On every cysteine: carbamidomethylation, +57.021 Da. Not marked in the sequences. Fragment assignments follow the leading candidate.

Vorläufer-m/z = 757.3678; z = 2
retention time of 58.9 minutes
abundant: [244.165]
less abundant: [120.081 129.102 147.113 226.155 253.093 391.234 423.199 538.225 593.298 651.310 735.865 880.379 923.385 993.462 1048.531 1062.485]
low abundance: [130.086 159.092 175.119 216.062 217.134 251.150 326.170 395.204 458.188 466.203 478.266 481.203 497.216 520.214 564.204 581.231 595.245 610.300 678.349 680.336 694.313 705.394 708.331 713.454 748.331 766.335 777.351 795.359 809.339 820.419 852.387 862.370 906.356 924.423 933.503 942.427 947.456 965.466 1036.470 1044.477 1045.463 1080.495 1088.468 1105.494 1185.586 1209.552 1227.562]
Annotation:
| m/z | ion |
|---|---|
| 120.081 | imm. F |
| 129.102 | y_1-H2O |
| 130.086 | y_1-NH3 |
| 147.113 | y_1 |
| 216.062 | b_2 |
| 226.155 | y_2-H2O |
| 244.165 | y_2 |
| 251.150 | int IH |
| 253.093 | int HD |
| 391.234 | y_3 |
| 423.199 | int GIHD |
| 458.188 | int DLDN |
| 466.203 | b_4 |
| 478.266 | y_4 |
| 481.203 | int HDLD |
| 564.204 | b_5-NH3 |
| 581.231 | b_5 |
| 593.298 | y_10²⁺ |
| 678.349 | y_12²⁺ |
| 694.313 | b_6 |
| 705.394 | y_6 |
| 809.339 | b_7 |
| 820.419 | y_7 |
| 906.356 | b_8-NH3 |
| 923.385 | b_8 |
| 933.503 | y_8 |
| 1036.470 | b_9 |
| 1048.531 | y_9 |
| 1105.494 | b_10-H2O |
| 1185.586 | y_10 |
Match: [Carbamyl]-N[Deamidated]GIHDLDNISFPK
Estimated confidence: very high
Modified residues: carbamylation on the N-terminus and deamidation on N1
Chemical formula: C66H100N18O23
Theoretical neutral mass: 1512.7209 Da
Precursor mass error: +0.1 ppm
Intensity explained: 62%
Bond coverage: 12 of 12
Source protein: Proteasome subunit beta type-2 (PSMB2, P49721)
Observed mass: 1512.721 Da
Residues whose order the peaks leave open: none

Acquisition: Organism(s): Homo sapiens. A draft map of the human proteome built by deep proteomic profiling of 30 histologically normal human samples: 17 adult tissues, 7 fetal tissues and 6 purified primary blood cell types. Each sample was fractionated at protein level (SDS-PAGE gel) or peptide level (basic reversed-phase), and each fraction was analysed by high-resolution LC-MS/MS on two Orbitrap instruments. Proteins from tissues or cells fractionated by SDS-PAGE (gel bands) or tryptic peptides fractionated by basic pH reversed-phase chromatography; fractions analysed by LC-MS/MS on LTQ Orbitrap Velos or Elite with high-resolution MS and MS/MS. The sample: clinical group: histologically normal; time: adult; material: CD4+ T cells; extract: basic reversed-phase peptide fractionation; method: basic reversed-phase fractionation, LTQ Orbitrap Elite; fraction: 03. Cleavage enzyme: trypsin. MS2 fragmentation method: HCD.